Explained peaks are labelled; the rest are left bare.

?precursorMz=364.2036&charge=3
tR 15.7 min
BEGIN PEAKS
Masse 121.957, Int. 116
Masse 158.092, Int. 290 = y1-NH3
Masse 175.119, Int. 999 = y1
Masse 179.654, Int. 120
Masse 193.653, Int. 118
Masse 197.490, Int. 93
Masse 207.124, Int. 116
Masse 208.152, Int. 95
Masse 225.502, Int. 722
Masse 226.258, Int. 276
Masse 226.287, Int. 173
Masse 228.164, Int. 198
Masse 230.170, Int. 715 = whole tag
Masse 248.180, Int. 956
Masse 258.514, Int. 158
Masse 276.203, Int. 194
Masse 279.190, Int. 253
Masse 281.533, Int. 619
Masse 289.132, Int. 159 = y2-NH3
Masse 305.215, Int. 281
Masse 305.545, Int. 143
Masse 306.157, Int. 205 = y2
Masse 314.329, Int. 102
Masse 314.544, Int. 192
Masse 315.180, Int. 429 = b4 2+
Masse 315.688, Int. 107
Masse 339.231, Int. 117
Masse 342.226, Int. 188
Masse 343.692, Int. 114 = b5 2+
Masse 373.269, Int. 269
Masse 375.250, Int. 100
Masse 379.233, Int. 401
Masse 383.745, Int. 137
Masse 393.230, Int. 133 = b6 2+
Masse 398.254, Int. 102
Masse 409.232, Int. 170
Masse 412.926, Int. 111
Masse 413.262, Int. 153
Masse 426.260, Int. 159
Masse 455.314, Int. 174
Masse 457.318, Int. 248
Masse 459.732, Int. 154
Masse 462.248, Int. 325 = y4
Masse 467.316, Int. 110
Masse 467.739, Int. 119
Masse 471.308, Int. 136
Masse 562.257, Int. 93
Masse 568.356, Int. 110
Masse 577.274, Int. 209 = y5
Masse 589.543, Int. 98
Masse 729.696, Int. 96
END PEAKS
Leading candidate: [+229.1629]-RGADGVMR
Probability correct: 98%
Calculated mass: 1089.5916 Da; Precursor error: -2.4 ppm; Matched intensity: 30%; Source protein: Phosphatidylinositol-binding clathrin assembly protein (PICALM, Q13492); Taxon: Homo sapiens; Order not fixed by the main ion series: R1-A3

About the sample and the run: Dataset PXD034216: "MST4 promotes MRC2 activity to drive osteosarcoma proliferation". This one is from Homo sapiens. Recorded for this sample: strain: SaOS-2; material: osteosarcoma cells; tmt mix: MST4 overexpression and empty vector control, three replicates each. Digested with trypsin. Instrument and fragmentation method: Orbitrap Fusion, HCD.